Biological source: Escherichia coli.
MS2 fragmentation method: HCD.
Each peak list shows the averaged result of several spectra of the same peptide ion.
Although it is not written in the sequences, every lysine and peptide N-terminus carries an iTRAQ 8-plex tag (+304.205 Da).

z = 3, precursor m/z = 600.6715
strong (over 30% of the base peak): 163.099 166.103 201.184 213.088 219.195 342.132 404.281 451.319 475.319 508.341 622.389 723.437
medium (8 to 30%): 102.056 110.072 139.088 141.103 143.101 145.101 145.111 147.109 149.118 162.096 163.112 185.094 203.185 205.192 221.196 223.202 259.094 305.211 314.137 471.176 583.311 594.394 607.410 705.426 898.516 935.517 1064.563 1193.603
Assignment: VAFTPDEEVGK [very high, 99%]
Bond coverage: 9 of 10
Protein match: Peptidase T (pepT, P29745)
Organism: Escherichia coli
Stretches of unproven order: P5-D6
Explained peaks:
| m/z | ion |
|---|---|
| 451.32 | y1 |
| 508.34 | y2 |
| 607.41 | y3 |
| 404.28 | b1 |
| 475.32 | b2 |
| 622.39 | b3 |
| 723.44 | b4 |
| 935.52 | b6 |
| 1064.56 | b7 |
| 1193.60 | b8 |
| 705.43 | b4-H2O |
| 594.39 | a3 |
| 314.14 | TPD internal |
| 342.13 | PDE internal |
| 471.18 | PDEE internal |
| 102.06 | Imm-E |
| 305.21 | tag ion |